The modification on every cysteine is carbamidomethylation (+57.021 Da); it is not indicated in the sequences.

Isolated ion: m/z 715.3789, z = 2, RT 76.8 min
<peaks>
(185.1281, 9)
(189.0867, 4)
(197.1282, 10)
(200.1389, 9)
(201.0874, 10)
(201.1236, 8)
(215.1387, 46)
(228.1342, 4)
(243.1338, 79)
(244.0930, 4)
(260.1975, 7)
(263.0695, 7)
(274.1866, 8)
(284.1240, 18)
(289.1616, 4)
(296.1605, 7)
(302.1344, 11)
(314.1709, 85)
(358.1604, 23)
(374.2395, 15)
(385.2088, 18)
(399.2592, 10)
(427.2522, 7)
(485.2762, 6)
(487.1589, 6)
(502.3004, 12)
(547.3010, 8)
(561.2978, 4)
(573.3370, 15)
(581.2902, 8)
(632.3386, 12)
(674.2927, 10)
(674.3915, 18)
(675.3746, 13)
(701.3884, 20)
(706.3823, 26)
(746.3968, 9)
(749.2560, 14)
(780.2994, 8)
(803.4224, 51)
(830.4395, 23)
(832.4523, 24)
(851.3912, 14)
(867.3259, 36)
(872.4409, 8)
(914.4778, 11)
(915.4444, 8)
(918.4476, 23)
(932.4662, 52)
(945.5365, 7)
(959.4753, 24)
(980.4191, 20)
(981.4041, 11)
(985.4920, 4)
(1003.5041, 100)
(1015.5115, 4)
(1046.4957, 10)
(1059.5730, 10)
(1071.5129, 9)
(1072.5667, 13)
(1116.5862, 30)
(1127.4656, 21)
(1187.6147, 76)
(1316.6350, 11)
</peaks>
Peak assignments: y(2) at 260.20; y(3) at 374.24; y(4) at 502.30; y(5) at 573.34; y(6) at 674.39; y(7) at 803.42; y(8) at 932.47; y(9) at 1003.50; y(10) at 1116.59; y(11) at 1187.61; b(2) at 243.13; b(3) at 314.17; b(4) at 427.25; y(4)-NH3 at 485.28; y(8)-NH3 at 915.44; y(9)-H2O at 985.49; b(3)-H2O at 296.16; a(2) at 215.14; a(4) at 399.26; prec-H2O²⁺ at 706.38; internal-AL at 185.13; internal-NL-CO at 200.14; internal-Q(deam)A at 201.09; internal-NL at 228.13; internal-ETA-H2O at 284.12; internal-ETA at 302.13; internal-Q(deam)ALA at 385.21
Peptide: IQ(deam)ALAEETAQNLK
Estimated probability: 0.99
Mass error: -1.9 ppm; Bond coverage: 10 of 12; Species: Homo sapiens; Neutral mass: 1428.743 Da; Residues the ladder does not order: I1-Q2, L12-K13

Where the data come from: The biological source of the sample is Homo sapiens. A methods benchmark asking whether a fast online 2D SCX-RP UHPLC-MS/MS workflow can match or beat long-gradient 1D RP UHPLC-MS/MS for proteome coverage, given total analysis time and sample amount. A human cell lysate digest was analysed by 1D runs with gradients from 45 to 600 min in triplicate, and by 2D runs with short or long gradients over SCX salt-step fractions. Experimental condition: run type: fraction series; material: cell lysate tryptic digest; method: 2D SCX-RP UHPLC-MS/MS, long gradients; fraction: SCX 10 mM salt step. Digestion protease: trypsin. Fragmentation type: HCD.